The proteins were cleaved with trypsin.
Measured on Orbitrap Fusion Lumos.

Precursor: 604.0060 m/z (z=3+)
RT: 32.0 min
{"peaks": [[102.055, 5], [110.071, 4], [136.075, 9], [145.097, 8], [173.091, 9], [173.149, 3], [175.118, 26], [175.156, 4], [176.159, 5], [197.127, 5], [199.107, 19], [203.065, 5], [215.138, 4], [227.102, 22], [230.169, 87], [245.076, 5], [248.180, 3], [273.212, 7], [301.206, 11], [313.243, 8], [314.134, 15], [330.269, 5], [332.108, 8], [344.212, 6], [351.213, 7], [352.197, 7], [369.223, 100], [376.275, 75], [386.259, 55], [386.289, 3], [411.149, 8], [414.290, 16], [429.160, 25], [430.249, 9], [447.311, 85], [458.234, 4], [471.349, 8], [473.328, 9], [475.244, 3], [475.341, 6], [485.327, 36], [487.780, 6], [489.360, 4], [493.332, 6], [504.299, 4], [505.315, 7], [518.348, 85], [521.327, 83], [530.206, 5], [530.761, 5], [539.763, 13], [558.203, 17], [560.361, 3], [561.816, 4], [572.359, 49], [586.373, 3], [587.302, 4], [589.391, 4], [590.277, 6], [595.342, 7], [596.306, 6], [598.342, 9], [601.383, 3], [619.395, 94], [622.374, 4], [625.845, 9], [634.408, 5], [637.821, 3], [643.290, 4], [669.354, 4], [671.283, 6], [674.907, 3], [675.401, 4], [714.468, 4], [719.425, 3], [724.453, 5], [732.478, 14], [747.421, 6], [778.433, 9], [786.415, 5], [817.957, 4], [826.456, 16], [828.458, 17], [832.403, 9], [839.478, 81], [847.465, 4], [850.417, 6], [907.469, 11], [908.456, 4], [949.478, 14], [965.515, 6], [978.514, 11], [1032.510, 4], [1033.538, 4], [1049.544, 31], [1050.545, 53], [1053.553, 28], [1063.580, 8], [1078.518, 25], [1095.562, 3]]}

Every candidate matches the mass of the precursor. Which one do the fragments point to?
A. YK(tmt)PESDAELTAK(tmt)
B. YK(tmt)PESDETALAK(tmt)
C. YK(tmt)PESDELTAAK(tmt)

The answer is YK(tmt)PESDELTAAK(tmt), option C. How many b and y ions match? 7 for A, 10 for B and 13 for C.

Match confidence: confident, 99%
Peak annotations:
102.055: imm. E
136.075: imm. Y
230.169: intact tag
314.134: PES internal
332.108: ESD internal
376.275: y_1
429.160: PESD internal
447.311: y_2
475.244: b_6++
493.332: a_2
504.299: b_2-NH3
518.348: y_3
521.327: b_2
530.761: b_7-H2O++
539.763: b_7++
558.203: PESDE internal
587.302: b_8-H2O++
596.306: b_8++
601.383: y_4-H2O
619.395: y_4
637.821: b_9-H2O++
671.283: PESDEL internal
714.468: y_5-H2O
719.425: a_4
732.478: y_5
747.421: b_4
949.478: b_6
1063.580: y_8
1078.518: b_7